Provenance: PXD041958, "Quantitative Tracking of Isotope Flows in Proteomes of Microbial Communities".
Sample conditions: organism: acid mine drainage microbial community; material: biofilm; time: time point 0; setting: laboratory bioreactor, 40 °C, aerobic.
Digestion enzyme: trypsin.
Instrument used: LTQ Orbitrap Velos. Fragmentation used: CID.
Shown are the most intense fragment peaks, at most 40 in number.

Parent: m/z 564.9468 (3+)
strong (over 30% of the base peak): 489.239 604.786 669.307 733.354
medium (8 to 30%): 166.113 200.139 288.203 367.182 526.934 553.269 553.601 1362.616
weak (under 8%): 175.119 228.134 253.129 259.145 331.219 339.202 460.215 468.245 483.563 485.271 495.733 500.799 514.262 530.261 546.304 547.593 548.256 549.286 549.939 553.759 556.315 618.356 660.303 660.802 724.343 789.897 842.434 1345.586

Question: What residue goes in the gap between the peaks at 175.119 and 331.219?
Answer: The interval measures 156.100 and matches arginine (R), residue mass 156.101.

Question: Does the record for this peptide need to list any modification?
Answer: Yes, as follows: deamidation on Q11 and deamidation on N13.

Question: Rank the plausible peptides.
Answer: NLKEAFAGESQ(deam)AN(deam)RR (90%)

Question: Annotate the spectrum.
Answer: y1 (175.119), y2 (331.219), y2 2+ (166.113), y4 2+ (259.145), y6 (733.354), y6 2+ (367.182), y8 2+ (460.215), y9 2+ (495.733), y11 2+ (604.786), y12 2+ (669.307), y13 3+ (489.239), y14 2+ (789.897), y14 3+ (526.934), b2 (228.134), b4 (485.271), b13 (1362.616), y12-H2O 2+ (660.303), y13-H2O 2+ (724.343), b3-NH3 (339.202), b4-NH3 (468.245), b13-NH3 (1345.586), a2 (200.139), y12-H2O 2+ M+1 (660.802)